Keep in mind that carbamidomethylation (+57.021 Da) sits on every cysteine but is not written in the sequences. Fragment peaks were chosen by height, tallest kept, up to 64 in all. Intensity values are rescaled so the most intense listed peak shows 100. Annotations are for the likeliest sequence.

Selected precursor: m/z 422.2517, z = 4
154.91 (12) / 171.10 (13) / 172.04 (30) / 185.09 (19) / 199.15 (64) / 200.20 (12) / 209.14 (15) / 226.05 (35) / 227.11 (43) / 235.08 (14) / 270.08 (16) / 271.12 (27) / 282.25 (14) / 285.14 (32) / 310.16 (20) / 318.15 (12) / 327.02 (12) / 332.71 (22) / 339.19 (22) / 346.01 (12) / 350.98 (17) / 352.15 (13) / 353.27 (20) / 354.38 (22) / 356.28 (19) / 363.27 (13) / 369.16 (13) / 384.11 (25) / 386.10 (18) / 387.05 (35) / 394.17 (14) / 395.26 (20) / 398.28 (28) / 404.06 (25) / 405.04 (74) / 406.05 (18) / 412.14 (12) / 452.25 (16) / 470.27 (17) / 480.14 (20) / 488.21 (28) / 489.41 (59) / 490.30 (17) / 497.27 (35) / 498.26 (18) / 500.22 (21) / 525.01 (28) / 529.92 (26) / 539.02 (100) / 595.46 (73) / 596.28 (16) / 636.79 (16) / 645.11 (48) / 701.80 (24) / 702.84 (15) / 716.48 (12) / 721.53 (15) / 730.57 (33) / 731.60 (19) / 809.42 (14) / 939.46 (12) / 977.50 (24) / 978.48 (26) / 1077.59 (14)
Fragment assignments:
- 645.11: y11++
- 270.08: b2
- 398.28: b3
- 1077.59: b9
- 701.80: b12++
Proposed sequence: RIKPIVWPSLPDHK - 75%

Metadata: Derived from Homo sapiens. Label-free proteomic profiling of healthy human skeletal muscle biopsies from two groups, to describe molecular differences in muscle under physiological conditions. The proteomes of the two groups were compared as part of a combined morphological, transcriptomic and proteomic study. The digest was prepared with trypsin. Spectra were recorded on Orbitrap Fusion Lumos using HCD fragmentation. MS2 resolution: low (0.5 m/z tolerance).